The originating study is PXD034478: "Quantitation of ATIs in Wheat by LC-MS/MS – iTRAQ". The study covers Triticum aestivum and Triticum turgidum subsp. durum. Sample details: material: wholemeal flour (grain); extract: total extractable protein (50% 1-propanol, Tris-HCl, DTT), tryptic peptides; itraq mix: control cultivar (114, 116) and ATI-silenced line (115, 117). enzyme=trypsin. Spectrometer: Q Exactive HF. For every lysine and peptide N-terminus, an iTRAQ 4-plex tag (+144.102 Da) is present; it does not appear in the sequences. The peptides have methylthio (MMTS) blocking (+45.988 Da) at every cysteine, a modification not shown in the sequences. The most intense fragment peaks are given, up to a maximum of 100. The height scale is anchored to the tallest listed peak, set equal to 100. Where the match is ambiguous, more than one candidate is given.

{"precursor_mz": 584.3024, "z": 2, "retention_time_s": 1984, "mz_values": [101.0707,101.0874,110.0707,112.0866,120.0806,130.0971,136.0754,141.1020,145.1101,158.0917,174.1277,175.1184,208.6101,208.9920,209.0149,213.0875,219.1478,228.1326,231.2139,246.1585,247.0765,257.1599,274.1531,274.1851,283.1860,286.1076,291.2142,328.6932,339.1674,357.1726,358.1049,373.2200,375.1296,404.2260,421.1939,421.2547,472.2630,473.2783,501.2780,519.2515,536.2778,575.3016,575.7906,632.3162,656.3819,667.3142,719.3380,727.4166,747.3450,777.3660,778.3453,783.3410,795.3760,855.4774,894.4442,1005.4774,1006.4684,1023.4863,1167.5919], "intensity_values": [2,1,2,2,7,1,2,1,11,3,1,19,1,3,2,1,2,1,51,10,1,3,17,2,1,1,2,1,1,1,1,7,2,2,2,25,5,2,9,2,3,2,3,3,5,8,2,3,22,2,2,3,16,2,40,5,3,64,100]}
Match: EVQMDFVR
Probability correct: 0.99
Next best: none found
Modified residues: only the fixed ones | Mass error: +2.3 ppm | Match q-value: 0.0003 | Observed mass: 1166.590 Da | Stretches of unproven order: none
Fragment ions: 101.0707 (imm Q), 112.0866 (imm R-NH3), 120.0806 (imm F), 145.1101 (tag ion), 158.0917 (y1-NH3), 175.1184 (y1), 228.1326 (int VQ), 246.1585 (a1), 257.1599 (y2-NH3), 274.1531 (b1), 274.1851 (y2), 373.2200 (b2), 375.1296 (int QMD), 404.2260 (y3-NH3), 421.2547 (y3), 473.2783 (a3), 501.2780 (b3), 519.2515 (y4-NH3), 536.2778 (y4), 575.3016 (parent-H2O^2), 575.7906 (parent-NH3^2), 632.3162 (b4), 667.3142 (y5), 747.3450 (b5), 777.3660 (y6-H2O), 778.3453 (y6-NH3), 795.3760 (y6), 894.4442 (y7), 1167.5919 (parent)